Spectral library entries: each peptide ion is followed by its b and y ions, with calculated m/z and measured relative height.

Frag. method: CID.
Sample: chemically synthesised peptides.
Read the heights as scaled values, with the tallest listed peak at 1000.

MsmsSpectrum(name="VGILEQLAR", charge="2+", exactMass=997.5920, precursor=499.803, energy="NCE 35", x=[157.097, 175.119, 246.156, 270.181, 359.240, 365.216, 383.265, 421.758, 450.269, 487.299, 512.308, 616.341, 640.366, 729.425, 753.451, 824.488, 842.509, 899.531], intensity=[20, 60, 190, 250, 150, 40, 170, 370, 70, 320, 60, 1000, 70, 930, 130, 100, 90, 140], annotation=["b2", "y1", "y2", "b3", "y3", "y6++", "b4", "y7++", "y8++", "y4", "b5", "y5", "b6", "y6", "b7", "b8", "y7", "y8"])

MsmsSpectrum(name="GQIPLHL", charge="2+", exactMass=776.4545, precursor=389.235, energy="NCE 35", x=[186.087, 269.161, 299.171, 323.687, 479.298, 592.382], intensity=[460, 10, 490, 10, 1000, 490], annotation=["b2", "y2", "b3", "b6++", "y4", "y5"])

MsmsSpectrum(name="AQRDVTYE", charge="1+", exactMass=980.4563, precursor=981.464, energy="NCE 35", x=[356.204, 471.231, 570.299, 626.267, 671.347, 782.368, 834.410, 910.427], intensity=[130, 420, 30, 230, 70, 200, 1000, 80], annotation=["b3", "b4", "b5", "y5", "b6", "y6", "b7", "y7"])

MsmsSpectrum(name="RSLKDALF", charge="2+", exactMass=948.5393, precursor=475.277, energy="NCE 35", x=[166.086, 244.140, 279.170, 300.677, 336.195, 357.224, 392.737, 485.319, 600.346, 671.383, 784.468], intensity=[119, 71, 167, 214, 167, 595, 1000, 690, 690, 357, 214], annotation=["y1", "b2", "y2", "b5++", "b6++", "b3", "b7++", "b4", "b5", "b6", "b7"])

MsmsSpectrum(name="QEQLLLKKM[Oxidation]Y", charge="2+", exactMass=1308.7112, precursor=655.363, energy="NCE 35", x=[457.212, 491.308, 499.251, 526.812, 564.826, 585.307, 612.335, 698.391, 811.475, 853.514, 981.609], intensity=[300, 300, 300, 100, 1000, 400, 200, 300, 200, 400, 600], annotation=["y3", "b8++", "b4", "y8++", "b9++", "y4", "b5", "y5", "y6", "b7", "b8"])

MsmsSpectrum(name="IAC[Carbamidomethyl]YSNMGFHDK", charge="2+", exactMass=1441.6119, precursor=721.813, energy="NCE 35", x=[262.140, 345.159, 399.199, 508.222, 546.267, 549.737, 595.254, 603.289, 629.753, 648.760, 665.271, 709.297, 734.329, 840.338, 848.372, 897.359, 935.404, 1044.428, 1098.467, 1181.487, 1258.498, 1296.514, 1329.535], intensity=[50, 120, 80, 20, 70, 30, 10, 230, 1000, 10, 430, 30, 100, 50, 140, 20, 390, 30, 350, 90, 120, 60, 20], annotation=["y2", "b3", "y3", "b4", "y4", "y9++", "b5", "y5", "y10++", "b11++", "y11++", "b6", "y6", "b7", "y7", "b8", "y8", "b9", "y9", "b10", "y10", "b11", "y11"])

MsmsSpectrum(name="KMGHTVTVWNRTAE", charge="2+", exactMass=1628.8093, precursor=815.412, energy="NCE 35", x=[438.222, 454.223, 476.246, 520.771, 538.280, 555.271, 577.792, 590.289, 654.339, 655.843, 657.333, 685.844, 706.367, 741.885, 751.364, 755.387, 776.369, 854.455, 875.437, 976.485, 1040.535, 1075.553, 1154.578, 1176.601, 1313.660, 1370.681, 1501.722], intensity=[20, 180, 60, 40, 40, 80, 40, 200, 220, 140, 220, 140, 160, 840, 560, 100, 780, 220, 320, 1000, 120, 620, 60, 600, 100, 200, 80], annotation=["y7++", "b4", "y4", "b9++", "y9++", "b5", "b10++", "y5", "b6", "b11++", "y11++", "y12++", "b12++", "b13++", "y13++", "b7", "y6", "b8", "y7", "y8", "b9", "y9", "b10", "y10", "y11", "y12", "y13"])

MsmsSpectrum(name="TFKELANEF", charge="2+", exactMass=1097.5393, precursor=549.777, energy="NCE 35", x=[166.086, 249.123, 253.634, 295.129, 377.218, 402.716, 409.172, 425.719, 467.237, 480.209, 499.253, 506.261, 593.293, 619.345, 690.382, 722.336, 804.425, 850.430, 933.468], intensity=[240, 230, 60, 130, 80, 160, 270, 40, 1000, 320, 40, 180, 60, 480, 370, 110, 260, 590, 660], annotation=["y1", "b2", "b4++", "y2", "b3", "b7++", "y3", "y7++", "b8++", "y4", "y8++", "b4", "y5", "b5", "b6", "y6", "b7", "y7", "b8"])

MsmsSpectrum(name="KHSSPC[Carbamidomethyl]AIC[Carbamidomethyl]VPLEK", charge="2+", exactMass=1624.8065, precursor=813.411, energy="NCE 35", x=[266.161, 276.155, 353.193, 389.239, 440.225, 441.219, 465.260, 486.292, 537.278, 545.275, 570.768, 585.361, 593.802, 619.294, 637.318, 675.836, 680.834, 697.309, 740.358, 745.391, 749.363, 768.346, 858.475, 881.430, 929.512, 1041.460, 1089.543, 1140.529, 1186.596, 1273.628, 1350.666, 1360.660, 1479.708, 1497.719], intensity=[40, 30, 30, 20, 50, 10, 20, 420, 20, 30, 30, 50, 20, 20, 10, 20, 10, 30, 390, 140, 1000, 90, 40, 100, 30, 60, 10, 420, 230, 140, 30, 230, 40, 10], annotation=["b2", "y2", "b3", "y3", "b4", "b8++", "y8++", "y4", "b5", "y9++", "b10++", "y5", "y10++", "b11++", "y11++", "b12++", "y12++", "b6", "b13++", "y6", "y13++", "b7", "y7", "b8", "y8", "b9", "y9", "b10", "y10", "y11", "b12", "y12", "b13", "y13"])

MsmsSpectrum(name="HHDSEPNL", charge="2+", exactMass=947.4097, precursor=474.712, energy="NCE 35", x=[246.145, 275.125, 343.198, 352.143, 390.152, 409.165, 606.227, 674.299, 703.279, 817.322], intensity=[30, 40, 510, 60, 800, 1000, 550, 20, 30, 50], annotation=["y2", "b2", "y3", "b6++", "b3", "b7++", "b5", "y6", "b6", "b7"])

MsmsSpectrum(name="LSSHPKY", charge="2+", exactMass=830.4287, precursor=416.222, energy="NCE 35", x=[182.081, 201.123, 272.648, 288.155, 310.176, 316.164, 325.685, 359.680, 407.229, 425.214, 544.288, 631.320, 650.362, 718.352], intensity=[170, 100, 20, 20, 20, 150, 80, 120, 1000, 120, 50, 290, 270, 170], annotation=["y1", "b2", "y4++", "b3", "y2", "y5++", "b6++", "y6++", "y3", "b4", "y4", "y5", "b6", "y6"])